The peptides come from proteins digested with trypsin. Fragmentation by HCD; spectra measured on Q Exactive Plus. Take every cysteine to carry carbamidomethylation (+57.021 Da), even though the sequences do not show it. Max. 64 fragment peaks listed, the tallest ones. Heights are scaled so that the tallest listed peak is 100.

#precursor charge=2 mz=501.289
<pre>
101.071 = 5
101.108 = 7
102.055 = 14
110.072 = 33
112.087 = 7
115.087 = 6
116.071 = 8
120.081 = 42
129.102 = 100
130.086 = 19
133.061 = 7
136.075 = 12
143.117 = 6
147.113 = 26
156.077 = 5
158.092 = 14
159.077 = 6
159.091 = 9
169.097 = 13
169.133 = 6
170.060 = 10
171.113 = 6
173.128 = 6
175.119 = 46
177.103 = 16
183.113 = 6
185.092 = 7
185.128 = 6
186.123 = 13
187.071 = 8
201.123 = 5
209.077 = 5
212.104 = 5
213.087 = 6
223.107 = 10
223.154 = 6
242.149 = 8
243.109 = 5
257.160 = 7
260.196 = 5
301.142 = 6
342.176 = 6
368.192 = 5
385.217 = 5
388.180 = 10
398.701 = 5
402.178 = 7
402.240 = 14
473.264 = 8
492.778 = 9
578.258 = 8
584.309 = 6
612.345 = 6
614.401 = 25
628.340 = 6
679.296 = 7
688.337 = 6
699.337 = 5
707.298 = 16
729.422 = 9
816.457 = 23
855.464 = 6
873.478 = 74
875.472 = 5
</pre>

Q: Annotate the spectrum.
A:
mz,ion
101.07,immonium Q
101.11,a1
112.09,immonium R-NH3
158.09,y1-NH3
169.10,b2-NH3
175.12,y1
186.12,b2
257.16,y2-NH3
385.22,y3-NH3
388.18,b4
402.24,y3
492.78,prec-NH3^2
614.40,y5
729.42,y6
816.46,y7
855.46,y8-H2O
873.48,y8

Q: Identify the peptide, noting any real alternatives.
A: KGSDLVQVR 0.99

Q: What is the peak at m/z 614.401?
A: The ion y5 accounts for m/z 614.401: the last 5 residues (LVQVR), charge 1+.

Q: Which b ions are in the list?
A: b2 and b4.